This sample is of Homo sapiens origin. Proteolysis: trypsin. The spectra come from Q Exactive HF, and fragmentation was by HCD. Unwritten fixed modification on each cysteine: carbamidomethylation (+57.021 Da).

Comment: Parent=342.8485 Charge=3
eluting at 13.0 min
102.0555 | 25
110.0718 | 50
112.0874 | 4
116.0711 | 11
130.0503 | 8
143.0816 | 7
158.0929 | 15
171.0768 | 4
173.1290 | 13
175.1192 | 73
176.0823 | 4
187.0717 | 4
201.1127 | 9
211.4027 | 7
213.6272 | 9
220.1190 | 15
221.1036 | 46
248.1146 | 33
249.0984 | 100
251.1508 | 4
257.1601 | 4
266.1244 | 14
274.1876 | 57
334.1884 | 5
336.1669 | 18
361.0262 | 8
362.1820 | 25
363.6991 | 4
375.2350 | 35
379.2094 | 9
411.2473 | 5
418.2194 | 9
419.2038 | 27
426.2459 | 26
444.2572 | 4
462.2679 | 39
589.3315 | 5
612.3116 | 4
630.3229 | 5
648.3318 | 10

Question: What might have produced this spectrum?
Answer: QHLGESTVR, 0.99

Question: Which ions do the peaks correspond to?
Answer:
m/z 102.0555: immonium E
m/z 110.0718: immonium H
m/z 112.0874: immonium R-NH3
m/z 158.0929: y1-NH3
m/z 175.1192: y1
m/z 187.0717: int GE
m/z 248.1146: b2-H2O
m/z 249.0984: b2-NH3
m/z 251.1508: int HL
m/z 257.1601: y2-NH3
m/z 266.1244: b2
m/z 274.1876: y2
m/z 362.1820: b3-NH3
m/z 375.2350: y3
m/z 379.2094: b3
m/z 418.2194: b4-H2O
m/z 419.2038: b4-NH3
m/z 444.2572: y4-H2O
m/z 462.2679: y4
m/z 630.3229: y6-H2O
m/z 648.3318: y6

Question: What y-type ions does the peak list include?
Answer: y1, y2, y3, y4 and y6.

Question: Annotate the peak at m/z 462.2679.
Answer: At m/z 462.2679: y4, corresponding to the last 4 residues (STVR), charge 1+.